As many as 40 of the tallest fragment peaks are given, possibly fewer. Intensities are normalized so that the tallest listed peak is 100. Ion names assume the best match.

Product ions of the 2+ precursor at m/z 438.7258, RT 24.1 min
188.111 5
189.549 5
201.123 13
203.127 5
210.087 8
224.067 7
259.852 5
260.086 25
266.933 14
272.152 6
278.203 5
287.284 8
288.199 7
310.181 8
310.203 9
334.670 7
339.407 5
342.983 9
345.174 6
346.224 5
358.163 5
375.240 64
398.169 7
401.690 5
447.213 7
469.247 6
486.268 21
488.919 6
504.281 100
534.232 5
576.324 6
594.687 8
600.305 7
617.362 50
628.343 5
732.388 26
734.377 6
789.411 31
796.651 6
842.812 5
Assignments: y4 504.281, y3 375.240, y5 617.362, y7 789.411, y6 732.388, b3 260.086, y4-H2O 486.268, int(SL) 201.123, y2 288.199, int(DIE) 358.163
Putative IDs: {"SGDIESLR": 0.99}
PTMs: none
Calculated monoisotopic mass: 875.4349 Da
Cleavages seen: 6 of 7
Neutral mass: 875.437 Da
Cleavage: one end was not made by the enzyme
Residues whose order the peaks leave open: L7-R8

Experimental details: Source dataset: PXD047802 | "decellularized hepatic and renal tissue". Organism(s): Mus musculus. Protease used: trypsin. The measurements were made on impact II.